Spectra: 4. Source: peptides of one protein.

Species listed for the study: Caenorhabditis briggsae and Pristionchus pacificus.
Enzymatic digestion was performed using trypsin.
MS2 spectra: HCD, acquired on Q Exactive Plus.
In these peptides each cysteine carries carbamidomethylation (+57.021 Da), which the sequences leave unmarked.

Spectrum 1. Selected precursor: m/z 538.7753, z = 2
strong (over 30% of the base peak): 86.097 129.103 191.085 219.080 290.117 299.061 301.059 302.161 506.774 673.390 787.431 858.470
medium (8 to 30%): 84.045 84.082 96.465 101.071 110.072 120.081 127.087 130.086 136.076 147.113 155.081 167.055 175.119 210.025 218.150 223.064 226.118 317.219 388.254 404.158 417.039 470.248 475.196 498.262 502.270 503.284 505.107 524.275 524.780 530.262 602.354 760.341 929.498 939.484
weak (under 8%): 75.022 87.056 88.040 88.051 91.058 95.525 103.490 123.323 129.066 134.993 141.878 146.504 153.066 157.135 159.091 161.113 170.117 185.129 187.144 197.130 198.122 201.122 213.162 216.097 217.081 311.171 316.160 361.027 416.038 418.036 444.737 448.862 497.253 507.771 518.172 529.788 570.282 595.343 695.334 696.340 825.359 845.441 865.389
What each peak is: {"147.113": "y1 +K", "218.150": "y2 +A", "317.219": "y3 +V", "388.254": "y4 +A", "503.284": "y5 +D", "602.354": "y6 +V", "673.390": "y7 +A", "787.431": "y8 +N", "858.470": "y9 +A", "929.498": "y10 +A", "219.080": "b2 +M(ox)A", "290.117": "b3 +A", "404.158": "b4 +N", "475.196": "b5 +A", "129.103": "y1-H2O", "130.086": "y1-NH3", "201.122": "y2-NH3", "155.081": "b2-CH4SO", "226.118": "b3-CH4SO", "191.085": "a2", "506.774": "parent-CH4SO²⁺", "530.262": "parent-NH3²⁺", "84.082": "immonium K-NH3", "87.056": "immonium N", "88.040": "immonium D"}
ID: M(ox)AANAVDAVAK - 0.99

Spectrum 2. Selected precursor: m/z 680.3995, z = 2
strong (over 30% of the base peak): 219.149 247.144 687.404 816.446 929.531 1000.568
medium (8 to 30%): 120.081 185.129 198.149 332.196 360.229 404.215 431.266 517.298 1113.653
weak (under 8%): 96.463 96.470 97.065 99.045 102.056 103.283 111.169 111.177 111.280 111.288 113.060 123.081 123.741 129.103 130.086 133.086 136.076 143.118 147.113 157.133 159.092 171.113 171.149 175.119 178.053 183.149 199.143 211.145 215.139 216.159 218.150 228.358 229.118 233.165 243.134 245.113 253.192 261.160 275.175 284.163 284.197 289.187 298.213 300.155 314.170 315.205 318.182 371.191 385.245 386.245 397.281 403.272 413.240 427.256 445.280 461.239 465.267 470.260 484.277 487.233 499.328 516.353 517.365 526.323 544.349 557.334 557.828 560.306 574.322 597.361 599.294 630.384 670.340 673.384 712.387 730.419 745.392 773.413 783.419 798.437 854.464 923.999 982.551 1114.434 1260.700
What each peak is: {"147.113": "y1 +K", "218.150": "y2 +A", "289.187": "y3 +A", "404.215": "y4 +D", "517.298": "y5 +I", "630.384": "y6 +I", "687.404": "y7 +G", "816.446": "y8 +E", "929.531": "y9 +L", "465.267": "y9²⁺", "1000.568": "y10 +A", "1113.653": "y11 +I", "557.334": "y11²⁺", "247.144": "b2 +VF", "360.229": "b3 +I", "431.266": "b4 +A", "544.349": "b5 +L", "730.419": "b7 +EG", "129.103": "y1-H2O", "130.086": "y1-NH3", "798.437": "y8-H2O", "982.551": "y10-H2O", "219.149": "a2", "403.272": "a4", "516.353": "a5", "143.118": "internal GI-CO", "157.133": "internal IA-CO", "171.113": "internal GI", "185.129": "internal IA", "215.139": "internal LE-CO", "229.118": "internal ID", "233.165": "internal FI-CO", "243.134": "internal LE", "261.160": "internal FI", "284.197": "internal GII", "298.213": "internal IAL", "300.155": "internal LEG", "314.170": "internal ALE", "332.196": "internal FIA", "371.191": "internal ALEG", "413.240": "internal LEGI", "427.256": "internal IALE", "445.280": "internal FIAL", "102.056": "immonium E", "120.081": "immonium F"}
ID: VFIALEGIIDAAK - 0.99

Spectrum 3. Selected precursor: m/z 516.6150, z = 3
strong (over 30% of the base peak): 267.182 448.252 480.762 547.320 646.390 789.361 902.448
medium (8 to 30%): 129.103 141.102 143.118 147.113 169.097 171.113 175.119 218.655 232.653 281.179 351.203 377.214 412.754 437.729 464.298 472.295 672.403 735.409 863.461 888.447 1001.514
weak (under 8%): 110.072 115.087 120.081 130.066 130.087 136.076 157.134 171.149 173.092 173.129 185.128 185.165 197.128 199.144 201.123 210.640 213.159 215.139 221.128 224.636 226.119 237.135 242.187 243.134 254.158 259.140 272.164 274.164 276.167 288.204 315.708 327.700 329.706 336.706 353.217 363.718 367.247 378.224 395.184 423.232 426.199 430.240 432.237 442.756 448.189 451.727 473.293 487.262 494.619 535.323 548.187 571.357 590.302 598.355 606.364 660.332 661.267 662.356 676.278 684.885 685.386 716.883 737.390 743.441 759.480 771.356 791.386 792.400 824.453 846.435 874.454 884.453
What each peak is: {"175.119": "y1 +R", "276.167": "y2 +T", "377.214": "y3 +T", "448.252": "y4 +A", "547.320": "y5 +V", "274.164": "y5²⁺", "646.390": "y6 +V", "759.480": "y7 +L", "242.187": "b2 +IK", "789.361": "b7", "395.184": "b7²⁺", "902.448": "b8 +L", "451.727": "b8²⁺", "1001.514": "b9 +V", "259.140": "y2-NH3", "430.240": "y4-H2O", "771.356": "b7-H2O", "874.454": "a8"}
ID: IKDSSEELVVATTR - 0.99
Looks chimeric with: LPRPPPPEM(ox)PASLK (3+), giving y1 147.113, b3 367.247, b4 464.298, y6 662.356, y8 888.447

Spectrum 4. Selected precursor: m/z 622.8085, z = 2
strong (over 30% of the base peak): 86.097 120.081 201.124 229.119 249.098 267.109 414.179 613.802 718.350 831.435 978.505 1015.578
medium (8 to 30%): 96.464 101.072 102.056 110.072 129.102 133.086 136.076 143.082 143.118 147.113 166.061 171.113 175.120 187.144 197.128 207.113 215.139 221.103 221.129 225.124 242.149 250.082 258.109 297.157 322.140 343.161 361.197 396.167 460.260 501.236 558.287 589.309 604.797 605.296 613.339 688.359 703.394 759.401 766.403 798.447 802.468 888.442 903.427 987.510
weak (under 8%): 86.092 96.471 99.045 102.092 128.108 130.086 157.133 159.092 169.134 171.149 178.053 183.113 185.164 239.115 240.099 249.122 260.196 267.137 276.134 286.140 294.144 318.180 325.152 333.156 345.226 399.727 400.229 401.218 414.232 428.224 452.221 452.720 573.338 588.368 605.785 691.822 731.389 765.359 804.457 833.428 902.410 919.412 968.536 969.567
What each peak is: {"175.120": "y1 +R", "361.197": "y2 +W", "460.260": "y3 +V", "589.309": "y4 +E", "718.350": "y5 +E", "831.435": "y6 +I", "978.505": "y7 +F", "558.287": "y8²⁺ +H", "267.109": "b2 +EH", "414.179": "b3 +F", "249.098": "b2-H2O", "396.167": "b3-H2O", "102.056": "a1", "239.115": "a2", "613.802": "parent-H2O²⁺", "201.124": "internal EV-CO", "229.119": "internal EV", "86.097": "immonium L/I", "110.072": "immonium H", "120.081": "immonium F", "159.092": "immonium W"}
ID: EHFIEEVWR - 0.99

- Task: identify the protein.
  Cap-specific mRNA (nucleoside-2'-O-)-methyltransferase 2 (WBGene00118197, A0A2A6BF34, Pristionchus pacificus).